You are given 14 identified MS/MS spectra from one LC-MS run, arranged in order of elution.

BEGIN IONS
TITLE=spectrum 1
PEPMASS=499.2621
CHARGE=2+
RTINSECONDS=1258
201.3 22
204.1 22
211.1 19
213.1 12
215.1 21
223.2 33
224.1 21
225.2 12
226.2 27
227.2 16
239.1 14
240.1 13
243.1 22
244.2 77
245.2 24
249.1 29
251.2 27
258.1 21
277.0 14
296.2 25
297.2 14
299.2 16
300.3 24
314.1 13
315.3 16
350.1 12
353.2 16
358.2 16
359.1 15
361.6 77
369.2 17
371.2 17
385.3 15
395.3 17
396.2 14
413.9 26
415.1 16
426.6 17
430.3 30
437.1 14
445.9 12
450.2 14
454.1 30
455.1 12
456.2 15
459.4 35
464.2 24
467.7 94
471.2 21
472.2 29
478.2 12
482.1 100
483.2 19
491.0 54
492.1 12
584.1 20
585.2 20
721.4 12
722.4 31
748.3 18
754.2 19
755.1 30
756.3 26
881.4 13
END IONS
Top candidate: M[Oxidation]EHLLNPK (99%)
Chemical formula: C43H72N12O13S; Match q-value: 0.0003; Protein's organism: Bacillus subtilis; Measured neutral mass: 996.510 Da
Annotation: 226.2 [y2-H2O], 244.2 [y2], 249.1 [a2], 277.0 [b2], 358.2 [y3], 361.6 [y6^2+], 471.2 [y4], 721.4 [y6], 754.2 [b6]

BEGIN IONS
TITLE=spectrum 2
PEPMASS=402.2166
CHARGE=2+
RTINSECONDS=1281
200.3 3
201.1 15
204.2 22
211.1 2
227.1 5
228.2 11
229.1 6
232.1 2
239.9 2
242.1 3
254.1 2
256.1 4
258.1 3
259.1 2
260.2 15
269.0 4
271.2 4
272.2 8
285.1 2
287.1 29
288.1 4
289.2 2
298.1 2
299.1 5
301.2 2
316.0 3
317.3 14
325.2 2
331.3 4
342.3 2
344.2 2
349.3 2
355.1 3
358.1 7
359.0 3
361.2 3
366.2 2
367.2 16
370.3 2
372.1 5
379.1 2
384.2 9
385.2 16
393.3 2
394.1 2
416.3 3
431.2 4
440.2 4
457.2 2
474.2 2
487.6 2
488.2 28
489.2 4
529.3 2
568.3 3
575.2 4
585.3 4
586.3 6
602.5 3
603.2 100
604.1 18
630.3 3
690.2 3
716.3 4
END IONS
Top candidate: SLDGNLGK (99%)
Chemical formula: C33H58N10O13; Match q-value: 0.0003; Protein's organism: Bacillus subtilis; Measured neutral mass: 802.419 Da
Annotation: 201.1 [b2], 204.2 [y2], 298.1 [b3-H2O], 316.0 [b3], 317.3 [y3], 355.1 [b4-H2O], 431.2 [y4], 488.2 [y5], 489.2 [y5 M+1], 585.3 [y6-H2O], 586.3 [y6-NH3], 603.2 [y6], 604.1 [y6 M+1], 716.3 [y7]

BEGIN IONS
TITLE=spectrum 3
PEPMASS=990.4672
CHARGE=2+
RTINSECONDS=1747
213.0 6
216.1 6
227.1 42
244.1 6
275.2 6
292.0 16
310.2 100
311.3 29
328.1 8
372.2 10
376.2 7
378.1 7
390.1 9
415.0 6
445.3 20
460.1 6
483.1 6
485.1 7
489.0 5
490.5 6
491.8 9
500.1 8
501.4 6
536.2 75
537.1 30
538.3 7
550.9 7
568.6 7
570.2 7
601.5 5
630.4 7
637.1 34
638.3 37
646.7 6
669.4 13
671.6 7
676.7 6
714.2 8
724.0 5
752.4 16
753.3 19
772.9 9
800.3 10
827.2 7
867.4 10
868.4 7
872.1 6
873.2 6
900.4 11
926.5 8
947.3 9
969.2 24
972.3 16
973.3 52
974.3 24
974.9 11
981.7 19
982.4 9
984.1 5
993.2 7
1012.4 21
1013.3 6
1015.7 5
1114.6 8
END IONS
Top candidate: AQEEADRVLTDDTPEYK (90%)
Chemical formula: C83H130N22O34; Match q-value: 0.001; Protein's organism: Bacillus subtilis; Measured neutral mass: 1978.920 Da
Annotation: 292.0 [y2-H2O], 310.2 [y2], 536.2 [y4], 537.1 [y4 M+1], 637.1 [y5], 752.4 [y6], 800.3 [b7], 867.4 [y7], 981.7 [precursor-H2O^2+], 1012.4 [b9], 1013.3 [b9 M+1]

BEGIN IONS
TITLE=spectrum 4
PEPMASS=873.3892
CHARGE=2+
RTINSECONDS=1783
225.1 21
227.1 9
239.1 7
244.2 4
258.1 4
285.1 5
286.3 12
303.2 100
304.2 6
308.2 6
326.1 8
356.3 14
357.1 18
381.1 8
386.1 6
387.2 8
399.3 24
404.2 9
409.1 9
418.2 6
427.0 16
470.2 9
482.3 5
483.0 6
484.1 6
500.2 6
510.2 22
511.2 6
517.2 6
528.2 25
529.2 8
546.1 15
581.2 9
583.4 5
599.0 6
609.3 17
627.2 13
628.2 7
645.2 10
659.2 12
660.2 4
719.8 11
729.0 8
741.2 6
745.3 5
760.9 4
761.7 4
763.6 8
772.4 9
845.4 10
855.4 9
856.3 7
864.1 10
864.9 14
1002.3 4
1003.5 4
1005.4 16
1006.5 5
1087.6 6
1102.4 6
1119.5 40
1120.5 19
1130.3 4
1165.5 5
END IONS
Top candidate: SDSHTVNC[Carbamidomethyl]WLQDQR (99%)
Chemical formula: C71H108N24O26S; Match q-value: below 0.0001; Protein's organism: Bacillus subtilis; Measured neutral mass: 1744.764 Da
Annotation: 285.1 [y2-H2O], 303.2 [y2], 409.1 [b4-H2O], 418.2 [y3], 427.0 [b4], 500.2 [a5], 510.2 [b5-H2O], 511.2 [b5-H2O M+1], 528.2 [b5], 546.1 [y4], 609.3 [b6-H2O], 627.2 [b6], 628.2 [b6 M+1], 659.2 [y5], 719.8 [y11-H2O^2+], 729.0 [y11^2+], 741.2 [b7], 772.4 [y12^2+], 845.4 [y6], 864.1 [precursor-H2O^2+], 1005.4 [y7], 1006.5 [y7 M+1], 1102.4 [y8-NH3], 1119.5 [y8], 1120.5 [y8 M+1]

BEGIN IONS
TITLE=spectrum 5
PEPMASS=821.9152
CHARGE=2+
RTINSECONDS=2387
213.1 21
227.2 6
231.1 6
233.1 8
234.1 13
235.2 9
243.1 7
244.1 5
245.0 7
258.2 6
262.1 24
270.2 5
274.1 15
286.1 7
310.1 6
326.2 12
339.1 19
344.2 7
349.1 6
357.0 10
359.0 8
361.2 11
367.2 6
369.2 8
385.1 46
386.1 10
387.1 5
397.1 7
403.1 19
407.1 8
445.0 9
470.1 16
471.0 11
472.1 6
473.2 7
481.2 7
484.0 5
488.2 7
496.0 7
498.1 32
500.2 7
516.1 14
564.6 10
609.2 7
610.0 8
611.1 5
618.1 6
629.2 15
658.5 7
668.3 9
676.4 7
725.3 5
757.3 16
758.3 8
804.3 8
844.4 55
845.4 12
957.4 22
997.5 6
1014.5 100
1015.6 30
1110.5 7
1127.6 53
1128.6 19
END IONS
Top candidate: ETGDILGISQMHVSR (99%)
Chemical formula: C68H115N21O24S; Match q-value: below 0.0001; Protein's organism: Bacillus subtilis; Measured neutral mass: 1641.816 Da
Annotation: 213.1 [b2-H2O], 231.1 [b2], 245.0 [y2-NH3], 262.1 [y2], 270.2 [b3-H2O], 344.2 [y3-NH3], 361.2 [y3], 385.1 [b4-H2O], 386.1 [b4-H2O M+1], 403.1 [b4], 481.2 [y4-NH3], 488.2 [a5], 498.1 [y4 or b5-H2O], 516.1 [b5], 629.2 [y5 or b6], 668.3 [b7-H2O], 757.3 [y6], 758.3 [y6 M+1], 844.4 [y7], 845.4 [y7 M+1], 957.4 [y8], 1014.5 [y9], 1015.6 [y9 M+1], 1110.5 [y10-NH3], 1127.6 [y10], 1128.6 [y10 M+1]

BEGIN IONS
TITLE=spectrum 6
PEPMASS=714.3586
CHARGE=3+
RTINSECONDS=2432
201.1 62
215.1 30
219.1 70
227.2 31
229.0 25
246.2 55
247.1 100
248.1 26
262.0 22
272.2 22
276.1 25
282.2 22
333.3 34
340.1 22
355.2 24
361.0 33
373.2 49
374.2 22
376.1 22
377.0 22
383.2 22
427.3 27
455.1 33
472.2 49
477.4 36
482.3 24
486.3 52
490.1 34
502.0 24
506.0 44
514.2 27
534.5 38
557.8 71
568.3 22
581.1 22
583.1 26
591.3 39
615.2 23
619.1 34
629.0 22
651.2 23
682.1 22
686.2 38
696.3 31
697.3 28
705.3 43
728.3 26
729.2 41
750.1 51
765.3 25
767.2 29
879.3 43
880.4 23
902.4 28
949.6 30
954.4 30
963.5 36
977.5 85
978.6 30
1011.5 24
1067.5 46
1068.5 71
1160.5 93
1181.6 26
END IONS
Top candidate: ISTAATVHSIPALEMEEADR (90%)
Chemical formula: C90H149N25O33S; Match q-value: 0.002; Protein's organism: Bacillus subtilis; Measured neutral mass: 2140.054 Da
Annotation: 201.1 [b2], 355.2 [b4-H2O], 361.0 [y3], 373.2 [b4], 482.3 [b10-H2O^2+], 490.1 [y4], 581.1 [y10^2+], 619.1 [y5], 696.3 [b14^2+], 879.3 [y7], 880.4 [y7 M+1], 1160.5 [y10]

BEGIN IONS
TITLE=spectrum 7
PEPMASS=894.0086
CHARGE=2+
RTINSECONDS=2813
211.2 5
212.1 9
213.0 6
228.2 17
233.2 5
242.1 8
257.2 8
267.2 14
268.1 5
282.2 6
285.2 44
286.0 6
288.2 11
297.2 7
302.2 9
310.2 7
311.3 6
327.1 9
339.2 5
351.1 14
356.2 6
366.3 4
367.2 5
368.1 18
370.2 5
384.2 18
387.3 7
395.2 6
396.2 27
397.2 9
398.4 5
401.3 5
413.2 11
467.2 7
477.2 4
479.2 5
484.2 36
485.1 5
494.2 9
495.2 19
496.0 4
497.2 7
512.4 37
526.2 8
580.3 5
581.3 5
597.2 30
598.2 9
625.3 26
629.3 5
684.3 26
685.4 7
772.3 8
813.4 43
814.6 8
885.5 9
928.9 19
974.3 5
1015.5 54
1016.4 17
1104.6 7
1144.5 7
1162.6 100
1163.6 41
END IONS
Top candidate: KGVQVIFSDESPIVIR (99%)
Chemical formula: C81H135N21O24; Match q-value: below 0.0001; Protein's organism: Bacillus subtilis; Measured neutral mass: 1786.003 Da
Annotation: 257.2 [a3], 267.2 [b3-H2O], 285.2 [b3], 288.2 [y2], 370.2 [y3-NH3], 387.3 [y3], 395.2 [b4-H2O], 396.2 [b4-NH3], 397.2 [b4-NH3 M+1], 413.2 [b4], 484.2 [a5], 494.2 [b5-H2O], 495.2 [b5-NH3], 496.0 [b5-NH3 M+1], 512.4 [b5], 580.3 [y5-NH3], 597.2 [y5 or a6], 625.3 [b6], 684.3 [y6], 685.4 [y6 M+1], 772.3 [b7], 813.4 [y7], 814.6 [y7 M+1], 974.3 [b9], 1015.5 [y9], 1016.4 [y9 M+1], 1144.5 [y10-H2O], 1162.6 [y10], 1163.6 [y10 M+1]

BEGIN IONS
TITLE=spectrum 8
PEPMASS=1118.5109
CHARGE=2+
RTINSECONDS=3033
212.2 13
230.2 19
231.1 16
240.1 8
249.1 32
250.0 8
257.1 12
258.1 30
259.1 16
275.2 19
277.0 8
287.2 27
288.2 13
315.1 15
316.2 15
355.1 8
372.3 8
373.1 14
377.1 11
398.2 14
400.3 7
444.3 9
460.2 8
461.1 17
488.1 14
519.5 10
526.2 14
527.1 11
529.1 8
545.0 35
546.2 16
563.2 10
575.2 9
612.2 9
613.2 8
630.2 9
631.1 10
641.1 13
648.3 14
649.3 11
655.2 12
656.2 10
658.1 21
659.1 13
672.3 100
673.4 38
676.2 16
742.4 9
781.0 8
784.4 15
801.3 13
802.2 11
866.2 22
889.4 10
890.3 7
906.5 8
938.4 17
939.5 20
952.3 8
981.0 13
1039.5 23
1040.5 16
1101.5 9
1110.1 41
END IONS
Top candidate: EFGGDGLFTSWTHEPNWQK (99%)
Chemical formula: C103H138N26O31; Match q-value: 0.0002; Protein's organism: Bacillus subtilis; Measured neutral mass: 2235.007 Da
Annotation: 249.1 [a2], 257.1 [y2-H2O], 258.1 [y2-NH3], 275.2 [y2], 277.0 [b2], 373.1 [b4-H2O], 461.1 [y3], 488.1 [b5-H2O], 545.0 [b6-H2O], 546.2 [b6-H2O M+1], 563.2 [b6], 575.2 [y4], 648.3 [a7], 672.3 [y5], 673.4 [y5 M+1], 676.2 [b7], 781.0 [y12^2+], 784.4 [y6-NH3], 801.3 [y6], 906.5 [b9-H2O], 938.4 [y7], 1039.5 [y8], 1040.5 [y8 M+1]

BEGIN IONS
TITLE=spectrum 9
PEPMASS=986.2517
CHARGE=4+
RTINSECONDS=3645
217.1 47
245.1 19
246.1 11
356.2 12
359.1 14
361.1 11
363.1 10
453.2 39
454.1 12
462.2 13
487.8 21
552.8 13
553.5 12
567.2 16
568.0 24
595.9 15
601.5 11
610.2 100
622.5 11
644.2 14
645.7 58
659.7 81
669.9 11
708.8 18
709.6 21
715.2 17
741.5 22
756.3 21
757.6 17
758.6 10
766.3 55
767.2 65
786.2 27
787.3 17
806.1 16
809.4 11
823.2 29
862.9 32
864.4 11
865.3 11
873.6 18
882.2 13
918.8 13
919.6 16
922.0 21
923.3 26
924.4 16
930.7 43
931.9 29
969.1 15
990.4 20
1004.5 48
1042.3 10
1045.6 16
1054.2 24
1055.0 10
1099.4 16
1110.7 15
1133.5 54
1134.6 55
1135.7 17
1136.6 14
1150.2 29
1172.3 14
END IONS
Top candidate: LMNAGIRPHNNVVDITNFVLLEYGQPLHAFDYDR (99%)
Chemical formula: C178H269N49O51S; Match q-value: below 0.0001; Protein's organism: Bacillus subtilis; Measured neutral mass: 3940.978 Da
Annotation: 217.1 [a2], 245.1 [b2], 359.1 [b3], 453.2 [y3], 454.1 [y3 M+1], 462.2 [y7^2+], 552.8 [b10^2+], 567.2 [y9^2+], 568.0 [y4], 610.2 [b11^2+], 659.7 [y11^2+ or b12^2+], 708.8 [b13^2+], 715.2 [y5], 756.3 [b7], 766.3 [b14^2+], 786.2 [y6], 787.3 [y6 M+1], 873.6 [b16^2+], 923.3 [y7], 924.4 [y7 M+1], 930.7 [b17^2+], 990.4 [b9], 1004.5 [b18^2+], 1042.3 [y17^2+], 1099.4 [y18^2+], 1133.5 [y9]

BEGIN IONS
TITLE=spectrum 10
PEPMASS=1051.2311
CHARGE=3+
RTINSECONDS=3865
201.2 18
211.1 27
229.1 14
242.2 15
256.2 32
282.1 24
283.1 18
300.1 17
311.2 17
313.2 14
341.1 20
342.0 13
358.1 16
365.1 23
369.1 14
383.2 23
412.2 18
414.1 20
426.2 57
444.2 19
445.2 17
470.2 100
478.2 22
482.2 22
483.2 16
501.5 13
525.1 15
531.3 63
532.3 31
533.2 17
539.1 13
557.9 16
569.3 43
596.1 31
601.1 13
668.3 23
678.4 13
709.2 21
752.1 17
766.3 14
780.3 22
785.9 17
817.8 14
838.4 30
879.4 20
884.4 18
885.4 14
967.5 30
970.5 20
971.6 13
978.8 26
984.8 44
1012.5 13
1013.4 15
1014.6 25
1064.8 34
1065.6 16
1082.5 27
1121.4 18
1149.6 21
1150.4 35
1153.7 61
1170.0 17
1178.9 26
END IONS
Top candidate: VTPLATITNLTSGGFSTEIVHQVLNNPTAR (90%)
Chemical formula: C138H227N39O45; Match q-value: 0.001; Protein's organism: Bacillus subtilis; Measured neutral mass: 3150.671 Da
Annotation: 201.2 [b2], 229.1 [y2-NH3], 444.2 [y4], 482.2 [b5], 678.4 [b7-H2O], 884.4 [y8], 970.5 [y18^2+], 984.8 [y28^3+], 1012.5 [y9], 1064.8 [y20^2+], 1121.4 [y21^2+], 1149.6 [y10]

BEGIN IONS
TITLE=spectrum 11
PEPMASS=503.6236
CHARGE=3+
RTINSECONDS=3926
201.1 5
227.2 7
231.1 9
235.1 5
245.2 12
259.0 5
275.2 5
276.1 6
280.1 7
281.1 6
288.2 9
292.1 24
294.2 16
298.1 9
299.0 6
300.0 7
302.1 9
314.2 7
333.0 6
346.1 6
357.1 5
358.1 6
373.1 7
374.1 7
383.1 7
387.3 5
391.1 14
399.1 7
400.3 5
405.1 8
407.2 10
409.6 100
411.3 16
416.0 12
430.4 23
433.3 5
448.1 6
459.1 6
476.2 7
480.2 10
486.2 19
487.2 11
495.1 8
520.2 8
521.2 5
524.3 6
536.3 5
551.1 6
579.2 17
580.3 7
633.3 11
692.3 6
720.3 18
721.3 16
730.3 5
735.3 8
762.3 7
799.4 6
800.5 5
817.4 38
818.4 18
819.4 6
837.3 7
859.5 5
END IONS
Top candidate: YQVMGIPSLLIFK (99%)
Chemical formula: C73H117N15O17S; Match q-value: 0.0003; Protein's organism: Bacillus subtilis; Measured neutral mass: 1507.849 Da
Annotation: 276.1 [y2-H2O], 292.1 [b2], 294.2 [y2], 373.1 [b3-H2O], 374.1 [b3-NH3], 391.1 [b3], 407.2 [y3], 409.6 [y7^2+], 486.2 [b9-H2O^2+], 520.2 [y4], 579.2 [b5], 580.3 [b5 M+1], 633.3 [y5], 692.3 [b6], 720.3 [y6], 817.4 [y7], 818.4 [y7 M+1]

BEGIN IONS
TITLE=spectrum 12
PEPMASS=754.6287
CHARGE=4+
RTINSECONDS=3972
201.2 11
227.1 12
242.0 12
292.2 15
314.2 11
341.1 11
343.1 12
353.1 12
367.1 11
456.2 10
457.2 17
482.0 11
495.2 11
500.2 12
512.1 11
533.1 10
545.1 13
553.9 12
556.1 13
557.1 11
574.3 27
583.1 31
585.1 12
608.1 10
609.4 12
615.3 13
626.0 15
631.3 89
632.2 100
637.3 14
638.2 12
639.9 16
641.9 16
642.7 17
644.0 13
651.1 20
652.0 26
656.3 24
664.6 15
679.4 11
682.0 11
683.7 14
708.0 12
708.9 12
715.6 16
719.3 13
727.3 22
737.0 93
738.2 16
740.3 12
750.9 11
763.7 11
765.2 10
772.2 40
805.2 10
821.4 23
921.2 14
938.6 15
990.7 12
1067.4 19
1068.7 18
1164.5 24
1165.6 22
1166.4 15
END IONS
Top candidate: LGEEM[Oxidation]FQHQNAIGAVLPPFDSWLLMR (90%)
Chemical formula: C137H207N35O38S2; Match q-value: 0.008; Protein's organism: Bacillus subtilis; Measured neutral mass: 3014.486 Da
Annotation: 583.1 [y9^2+], 631.3 [y10^2+], 708.0 [b12^2+], 772.2 [b14^2+], 821.4 [b15^2+], 1067.4 [y8], 1164.5 [y9], 1165.6 [y9 M+1]

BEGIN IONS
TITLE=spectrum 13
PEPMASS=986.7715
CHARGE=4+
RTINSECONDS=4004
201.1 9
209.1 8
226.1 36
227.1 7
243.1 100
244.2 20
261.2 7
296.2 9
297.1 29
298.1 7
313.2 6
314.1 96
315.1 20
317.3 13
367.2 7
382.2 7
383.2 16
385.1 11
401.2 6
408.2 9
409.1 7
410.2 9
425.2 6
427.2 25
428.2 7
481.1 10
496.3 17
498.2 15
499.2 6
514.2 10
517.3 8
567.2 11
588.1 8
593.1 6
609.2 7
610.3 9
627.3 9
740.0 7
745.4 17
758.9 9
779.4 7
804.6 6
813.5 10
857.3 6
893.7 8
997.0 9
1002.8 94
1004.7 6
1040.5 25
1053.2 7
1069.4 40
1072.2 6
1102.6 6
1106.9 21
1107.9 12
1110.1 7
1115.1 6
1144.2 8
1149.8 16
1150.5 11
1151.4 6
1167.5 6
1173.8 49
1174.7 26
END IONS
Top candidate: NQALAELSLPAGVTHTLNEFVLHPSMADSALQASIGLK (90%)
Chemical formula: C174H283N47O55S; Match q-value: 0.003; Protein's organism: Bacillus subtilis; Measured neutral mass: 3943.057 Da
Annotation: 226.1 [b2-NH3], 243.1 [b2], 296.2 [b3-H2O], 297.1 [b3-NH3], 314.1 [b3], 317.3 [y3], 410.2 [b4-NH3], 427.2 [b4], 428.2 [b4 M+1], 498.2 [b5], 517.3 [y5], 609.2 [b6-H2O], 610.3 [b6-NH3], 627.3 [b6], 1102.6 [y11], 1106.9 [y32^3+], 1149.8 [y33^3+], 1173.8 [y12], 1174.7 [y12 M+1]

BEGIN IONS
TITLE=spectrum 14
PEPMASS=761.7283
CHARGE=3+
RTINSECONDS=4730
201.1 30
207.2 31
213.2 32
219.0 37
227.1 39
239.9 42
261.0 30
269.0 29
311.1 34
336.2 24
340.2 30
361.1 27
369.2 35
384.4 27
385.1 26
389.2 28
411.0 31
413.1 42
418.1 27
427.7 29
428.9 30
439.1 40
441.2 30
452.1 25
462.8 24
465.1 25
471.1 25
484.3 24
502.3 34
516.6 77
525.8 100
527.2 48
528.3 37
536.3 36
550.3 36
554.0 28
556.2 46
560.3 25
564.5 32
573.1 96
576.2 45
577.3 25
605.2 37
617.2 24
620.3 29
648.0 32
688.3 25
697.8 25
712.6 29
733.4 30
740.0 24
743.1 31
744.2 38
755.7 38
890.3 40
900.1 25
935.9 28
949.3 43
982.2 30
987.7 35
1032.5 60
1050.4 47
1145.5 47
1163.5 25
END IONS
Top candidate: ILLVYATMSGNTEAMADLIEK (90%)
Chemical formula: C100H167N23O33S2; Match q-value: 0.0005; Protein's organism: Bacillus subtilis; Measured neutral mass: 2282.163 Da
Annotation: 227.1 [b2], 340.2 [b3], 389.2 [y3], 439.1 [b4], 502.3 [y4], 525.8 [b10^2+], 617.2 [y5], 688.3 [y6], 697.8 [b13^2+], 733.4 [b14^2+], 890.3 [y8], 1163.5 [b11]

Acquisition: The sample is from Bacillus subtilis subsp. subtilis NCIB 3610 = ATCC 6051 = DSM 10. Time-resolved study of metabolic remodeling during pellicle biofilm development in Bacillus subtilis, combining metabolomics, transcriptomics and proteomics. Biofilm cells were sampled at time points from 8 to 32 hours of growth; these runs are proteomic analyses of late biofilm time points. The sample: strain: NCIB 3610; material: pellicle biofilm cells; time: 28 h. The protein sample was treated with trypsin for digestion. For these spectra the fragmentation method was HCD. The fragment scans are low resolution (about ±0.5 m/z).